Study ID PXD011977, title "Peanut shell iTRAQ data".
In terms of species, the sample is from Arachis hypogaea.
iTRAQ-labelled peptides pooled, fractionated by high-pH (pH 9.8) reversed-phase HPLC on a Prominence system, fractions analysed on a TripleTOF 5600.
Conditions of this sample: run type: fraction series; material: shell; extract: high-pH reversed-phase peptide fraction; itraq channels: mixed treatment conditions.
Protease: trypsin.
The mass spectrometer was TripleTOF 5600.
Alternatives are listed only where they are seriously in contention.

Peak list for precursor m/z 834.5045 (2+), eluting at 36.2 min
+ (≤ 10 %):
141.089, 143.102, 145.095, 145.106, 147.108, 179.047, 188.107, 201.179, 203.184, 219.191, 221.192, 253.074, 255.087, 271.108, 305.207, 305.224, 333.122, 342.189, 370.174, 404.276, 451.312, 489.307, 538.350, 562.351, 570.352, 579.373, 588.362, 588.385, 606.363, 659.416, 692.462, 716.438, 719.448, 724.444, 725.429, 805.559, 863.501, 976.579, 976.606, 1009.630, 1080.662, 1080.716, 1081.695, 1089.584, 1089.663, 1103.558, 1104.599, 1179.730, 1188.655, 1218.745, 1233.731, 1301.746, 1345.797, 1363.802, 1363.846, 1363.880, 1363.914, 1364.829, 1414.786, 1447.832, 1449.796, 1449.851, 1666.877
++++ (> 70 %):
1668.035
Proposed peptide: (+304.21)-PSVAGFLLQK(+304.21)
Confidence: high, 90%
Formula: C64[13C]14H130N18[15N]2O19
Theoretical neutral mass: 1667.0232 Da
Matched intensity: 49%
Cleavages seen: 8 of 9
Order not fixed by the main ion series: P1-S2
What each peak is: 1668.035 -> parent, 451.312 -> y1, 692.462 -> y3, 579.373 -> y2, 863.501 -> b6, 976.579 -> b7, 1179.730 -> y8, 1009.630 -> y6, 805.559 -> y4, 1080.662 -> y7, 570.352 -> b3-H2O, 716.438 -> b5, 1089.663 -> b8, 588.362 -> b3, 562.351 -> y2-NH3